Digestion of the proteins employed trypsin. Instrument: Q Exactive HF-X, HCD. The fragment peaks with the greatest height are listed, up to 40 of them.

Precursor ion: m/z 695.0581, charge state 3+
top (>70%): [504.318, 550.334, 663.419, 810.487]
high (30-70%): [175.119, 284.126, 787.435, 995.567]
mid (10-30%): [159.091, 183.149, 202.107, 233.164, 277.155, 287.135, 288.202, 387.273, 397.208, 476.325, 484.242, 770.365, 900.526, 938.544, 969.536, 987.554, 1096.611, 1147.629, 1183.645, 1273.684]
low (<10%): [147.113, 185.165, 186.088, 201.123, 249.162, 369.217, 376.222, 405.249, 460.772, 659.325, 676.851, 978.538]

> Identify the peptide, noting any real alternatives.
1) KYLVPADLSTGQFIYVIR | 0.99

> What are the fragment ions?
175.119 is y_1; 186.088 is int. GQ; 201.123 is int. LS; 249.162 is int. YL-CO; 277.155 is int. YL; 284.126 is int. PAD; 287.135 is int. TGQ; 288.202 is y_2; 376.222 is int. YLV; 387.273 is y_3; 397.208 is int. PADL; 405.249 is b_3; 476.325 is a_4; 484.242 is int. PADLS; 504.318 is b_4; 550.334 is y_4; 663.419 is y_5; 787.435 is b_7; 810.487 is y_6; 900.526 is b_8; 938.544 is y_7; 969.536 is b_9-H2O; 978.538 is y_8-NH3; 987.554 is b_9; 995.567 is y_8; 1096.611 is y_9; 1183.645 is y_10; 1273.684 is b_12

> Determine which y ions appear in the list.
y1, y2, y3, y4, y5, y6, y7, y8, y9 and y10.

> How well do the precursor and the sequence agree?
m/z (calc) = 695.0577; error = +0.5 ppm.

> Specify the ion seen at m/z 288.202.
Ion: y_2. m/z: 288.202. Corresponds to the last 2 residues (IR), charge 1+.